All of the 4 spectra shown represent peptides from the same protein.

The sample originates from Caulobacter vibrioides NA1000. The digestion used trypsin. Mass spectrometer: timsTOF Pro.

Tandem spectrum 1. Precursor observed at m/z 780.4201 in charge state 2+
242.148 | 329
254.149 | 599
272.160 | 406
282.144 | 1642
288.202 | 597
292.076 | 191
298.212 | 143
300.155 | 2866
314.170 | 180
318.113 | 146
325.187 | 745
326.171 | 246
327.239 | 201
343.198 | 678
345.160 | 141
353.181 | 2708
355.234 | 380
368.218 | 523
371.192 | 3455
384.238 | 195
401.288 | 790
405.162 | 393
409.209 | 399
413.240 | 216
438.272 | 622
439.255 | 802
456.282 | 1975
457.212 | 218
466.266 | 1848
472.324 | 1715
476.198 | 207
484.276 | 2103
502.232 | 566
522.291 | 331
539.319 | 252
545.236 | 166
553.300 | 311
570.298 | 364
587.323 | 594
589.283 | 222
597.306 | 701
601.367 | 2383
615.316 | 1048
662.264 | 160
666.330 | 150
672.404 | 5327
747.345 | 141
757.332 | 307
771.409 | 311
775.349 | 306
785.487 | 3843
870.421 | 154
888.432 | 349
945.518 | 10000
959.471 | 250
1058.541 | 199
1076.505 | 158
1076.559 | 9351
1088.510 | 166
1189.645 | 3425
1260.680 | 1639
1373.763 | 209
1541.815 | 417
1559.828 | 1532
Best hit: EGLALMC[+57.0215]LAEALLR
Chance of being right: 0.99
Marked peaks: 242.148 int GLA | 272.160 a3 | 282.144 b3-H2O | 288.202 y2 | 292.076 int MC[+57.0215] | 298.212 int LAL | 300.155 b3 | 314.170 int LAE | 343.198 a4 | 345.160 int C[+57.0215]LA | 353.181 b4-H2O | 355.234 int GLAL | 371.192 b4 | 384.238 y7-H2O++ | 401.288 y3 | 405.162 int LMC[+57.0215] | 456.282 a5 | 466.266 b5-H2O | 472.324 y4 | 476.198 int ALMC[+57.0215] | 484.276 b5 | 587.323 a6 | 597.306 b6-H2O | 601.367 y5 | 615.316 b6 | 672.404 y6 | 757.332 b7-H2O | 771.409 precursor-H2O++ | 775.349 b7 | 785.487 y7 | 870.421 b8-H2O | 888.432 b8 | 945.518 y8 | 959.471 b9 | 1058.541 y9-H2O | 1076.559 y9 | 1088.510 b10 | 1189.645 y10 | 1260.680 y11 | 1373.763 y12 | 1559.828 precursor

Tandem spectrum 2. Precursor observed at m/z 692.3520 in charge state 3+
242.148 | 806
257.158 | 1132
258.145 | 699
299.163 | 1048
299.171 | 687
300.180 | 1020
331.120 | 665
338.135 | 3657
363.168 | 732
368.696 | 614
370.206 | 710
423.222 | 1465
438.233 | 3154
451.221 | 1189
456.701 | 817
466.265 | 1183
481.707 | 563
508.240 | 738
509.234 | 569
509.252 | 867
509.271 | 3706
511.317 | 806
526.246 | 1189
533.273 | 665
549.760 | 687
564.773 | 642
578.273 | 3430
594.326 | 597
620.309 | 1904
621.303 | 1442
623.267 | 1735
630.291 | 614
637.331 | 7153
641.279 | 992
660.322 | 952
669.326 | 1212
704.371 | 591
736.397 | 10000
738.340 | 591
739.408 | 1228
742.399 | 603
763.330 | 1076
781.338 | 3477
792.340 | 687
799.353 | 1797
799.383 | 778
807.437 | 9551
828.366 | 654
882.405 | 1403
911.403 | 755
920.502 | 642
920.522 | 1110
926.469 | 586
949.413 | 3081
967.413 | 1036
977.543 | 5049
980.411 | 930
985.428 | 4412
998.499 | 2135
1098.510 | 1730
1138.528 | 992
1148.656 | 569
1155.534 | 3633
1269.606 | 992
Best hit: EPELGDWTGLGLAVQAYQK
Chance of being right: 0.99
Marked peaks: 242.148 int GLA | 258.145 y2-NH3 | 299.171 int AVQ | 338.135 b3-H2O | 363.168 int QAY | 370.206 int AVQA | 438.233 y3 | 451.221 b4-H2O | 508.240 b5-H2O | 509.271 y4 | 526.246 b5 | 620.309 y5-NH3 | 623.267 b6-H2O | 637.331 y5 | 641.279 b6 | 736.397 y6 | 807.437 y7 | 920.522 y8 | 967.413 b9-H2O | 977.543 y9 | 985.428 b9 | 1098.510 b10 | 1155.534 b11

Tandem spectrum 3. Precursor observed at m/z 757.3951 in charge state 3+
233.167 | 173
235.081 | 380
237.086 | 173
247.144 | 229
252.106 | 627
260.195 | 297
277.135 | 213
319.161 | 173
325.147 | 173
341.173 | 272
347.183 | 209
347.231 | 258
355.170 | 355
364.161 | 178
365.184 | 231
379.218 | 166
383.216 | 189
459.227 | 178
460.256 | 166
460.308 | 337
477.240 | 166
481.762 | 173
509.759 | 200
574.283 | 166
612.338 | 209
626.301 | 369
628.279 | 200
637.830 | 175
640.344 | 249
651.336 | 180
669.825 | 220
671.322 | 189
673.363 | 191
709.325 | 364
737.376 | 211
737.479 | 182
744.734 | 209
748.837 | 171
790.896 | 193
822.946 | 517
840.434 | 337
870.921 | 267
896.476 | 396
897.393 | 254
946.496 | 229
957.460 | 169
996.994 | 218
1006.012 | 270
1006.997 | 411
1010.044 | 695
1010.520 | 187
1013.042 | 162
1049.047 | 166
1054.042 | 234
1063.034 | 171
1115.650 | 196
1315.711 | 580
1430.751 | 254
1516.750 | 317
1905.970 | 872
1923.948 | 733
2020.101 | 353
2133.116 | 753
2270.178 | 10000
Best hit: HNLNFTIDAEEADRLALSLK
Chance of being right: 0.99
Marked peaks: 235.081 b2-NH3 | 252.106 b2 | 260.195 y2 | 347.183 b3-H2O | 347.231 y3 | 355.170 b6-H2O++ | 460.308 y4 | 626.301 b5 | 822.946 y15++ | 840.434 b7 | 896.476 y16++ | 996.994 b18-H2O++ | 1006.012 b18++ | 1010.044 y18++ | 1054.042 b19-NH3++ | 1115.650 y10 | 1315.711 y12 | 1430.751 y13 | 1905.970 y17 | 1923.948 b17 | 2133.116 y19 | 2270.178 precursor

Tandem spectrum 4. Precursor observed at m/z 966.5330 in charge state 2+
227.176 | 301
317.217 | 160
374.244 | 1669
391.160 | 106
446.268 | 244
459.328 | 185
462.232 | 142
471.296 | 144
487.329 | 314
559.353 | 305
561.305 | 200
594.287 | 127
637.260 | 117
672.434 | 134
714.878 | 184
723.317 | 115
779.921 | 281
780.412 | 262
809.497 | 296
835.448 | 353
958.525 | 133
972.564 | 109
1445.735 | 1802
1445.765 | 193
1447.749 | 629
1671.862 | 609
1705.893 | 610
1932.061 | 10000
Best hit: LLFLPHDTADHIIEGLK
Chance of being right: 0.99
Marked peaks: 227.176 b2 | 317.217 y3 | 374.244 b3 | 446.268 y4 | 471.296 int LFLP | 487.329 b4 | 559.353 y5 | 637.260 int PHDTAD | 672.434 y6 | 779.921 y14++ | 809.497 y7 | 1445.735 y13 | 1705.893 y15 | 1932.061 precursor

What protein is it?
Bifunctional protein PutA (putA, A0A0H3C5Q1).

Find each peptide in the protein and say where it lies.
EGLALMCLAEALLR (70-83), HNLNFTIDAEEADRLALSLK (271-290), EPELGDWTGLGLAVQAYQK (298-316), LLFLPHDTADHIIEGLK (828-844).

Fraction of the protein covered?
70 out of 1029 residues (7%).